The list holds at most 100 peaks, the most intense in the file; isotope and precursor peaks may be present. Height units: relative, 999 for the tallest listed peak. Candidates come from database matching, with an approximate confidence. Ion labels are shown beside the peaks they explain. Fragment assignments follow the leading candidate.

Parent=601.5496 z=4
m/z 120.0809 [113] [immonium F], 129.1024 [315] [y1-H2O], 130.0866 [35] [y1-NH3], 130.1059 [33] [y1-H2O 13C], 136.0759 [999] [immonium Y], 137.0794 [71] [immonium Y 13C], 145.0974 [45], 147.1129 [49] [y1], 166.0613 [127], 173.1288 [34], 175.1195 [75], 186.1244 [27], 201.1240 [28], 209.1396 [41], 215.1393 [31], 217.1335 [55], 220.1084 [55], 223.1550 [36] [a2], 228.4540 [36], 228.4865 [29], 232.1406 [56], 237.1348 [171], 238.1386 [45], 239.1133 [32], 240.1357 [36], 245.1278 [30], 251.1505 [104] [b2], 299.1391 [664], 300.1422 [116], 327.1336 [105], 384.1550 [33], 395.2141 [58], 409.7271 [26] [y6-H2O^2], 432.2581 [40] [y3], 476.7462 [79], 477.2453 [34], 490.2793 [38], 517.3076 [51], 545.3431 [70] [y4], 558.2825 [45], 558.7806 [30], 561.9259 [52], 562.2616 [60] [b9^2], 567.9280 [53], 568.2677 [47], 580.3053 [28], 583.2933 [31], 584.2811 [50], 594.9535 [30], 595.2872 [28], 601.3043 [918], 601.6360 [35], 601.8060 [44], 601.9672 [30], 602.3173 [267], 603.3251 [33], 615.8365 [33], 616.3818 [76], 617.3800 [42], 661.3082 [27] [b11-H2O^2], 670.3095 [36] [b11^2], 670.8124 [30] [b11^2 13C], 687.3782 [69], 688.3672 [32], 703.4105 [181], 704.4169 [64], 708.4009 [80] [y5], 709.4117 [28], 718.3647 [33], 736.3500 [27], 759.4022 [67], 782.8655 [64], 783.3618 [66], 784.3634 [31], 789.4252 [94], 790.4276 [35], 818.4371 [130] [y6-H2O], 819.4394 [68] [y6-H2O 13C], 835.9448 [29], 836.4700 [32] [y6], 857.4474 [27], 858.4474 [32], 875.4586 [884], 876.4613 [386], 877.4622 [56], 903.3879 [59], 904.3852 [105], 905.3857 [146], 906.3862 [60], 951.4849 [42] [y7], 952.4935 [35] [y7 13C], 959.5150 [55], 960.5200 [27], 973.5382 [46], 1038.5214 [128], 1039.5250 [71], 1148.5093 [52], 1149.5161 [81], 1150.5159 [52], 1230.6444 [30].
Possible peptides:
  LHEAHFKEMESIDQYIERK 99%
Formula: C106H163N29O33S; Error: +0.2 ppm; Share of listed intensity explained: 25%; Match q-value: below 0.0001; Precursor neutral mass: 2402.169 Da; Residues whose order the peaks leave open: L1-H2, E3-M9, E10-S11, E17-R18

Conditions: Derived from Homo sapiens. Sample conditions: strain: HEK-293T; material: nuclear extract; extract: mNeonGreen-Trap immunoprecipitation. Proteolysis: trypsin. Acquisition details: instrument Orbitrap Exploris 480, fragmentation HCD.